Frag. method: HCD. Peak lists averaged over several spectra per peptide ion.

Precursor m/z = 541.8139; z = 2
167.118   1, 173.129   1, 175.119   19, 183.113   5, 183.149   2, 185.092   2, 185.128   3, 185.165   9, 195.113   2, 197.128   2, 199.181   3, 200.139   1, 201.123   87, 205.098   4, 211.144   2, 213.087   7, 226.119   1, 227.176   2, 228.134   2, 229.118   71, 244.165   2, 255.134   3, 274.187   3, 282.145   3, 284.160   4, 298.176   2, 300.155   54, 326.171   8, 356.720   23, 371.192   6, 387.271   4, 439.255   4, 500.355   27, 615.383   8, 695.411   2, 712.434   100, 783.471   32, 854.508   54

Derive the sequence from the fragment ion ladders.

The precursor appears at m/z 541.8139 with charge 2+; its neutral mass is 1081.613 Da.

From a start of water plus a proton (19.018), the y ions read from the C-terminal end:
y1 175.119: +156.101 = R
y2 274.187: +99.068 = V
y3 387.271: +113.084 = L/I
y4 500.355: +113.084 = L/I
y5 615.383: +115.028 = D
y6 712.434: +97.051 = P
y7 783.471: +71.037 = A
y8 854.508: +71.037 = A
From the last y ion to the whole peptide (MH+): 228.11 = perhaps D + L/I, or E + V, or M + P (order unknown)

b ions: N-terminus first, starting mass one proton (1.007):
b2 229.118: +228.111 = perhaps D + L/I, or E + V, or M + P (order unknown)
b3 300.155: +71.037 = A
b4 371.192: +71.037 = A

From these steps alone: <228.111>AAPDLLVR. Read L as L or I.

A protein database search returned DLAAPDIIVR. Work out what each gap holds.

DL accounts for the 228.111 gap (calc. 228.111).
Peptide mass: 1081.613 Da (calculated).

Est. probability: 0.99
Peaks accounted for:
| m/z | ion |
|---|---|
| 175.119 | y1 +R |
| 274.187 | y2 +V |
| 387.271 | y3 +I |
| 500.355 | y4 +I |
| 615.383 | y5 +D |
| 712.434 | y6 +P |
| 356.720 | y6^2 |
| 783.471 | y7 +A |
| 854.508 | y8 +A |
| 229.118 | b2 +DL |
| 300.155 | b3 +A |
| 371.192 | b4 +A |
| 695.411 | y6-NH3 |
| 282.145 | b3-H2O |
| 201.123 | a2 |
| 185.092 | int PD-CO |
| 185.128 | int LA |
| 199.181 | int II-CO |
| 213.087 | int PD |
| 227.176 | int II |
| 326.171 | int PDI |
| 439.255 | int PDII |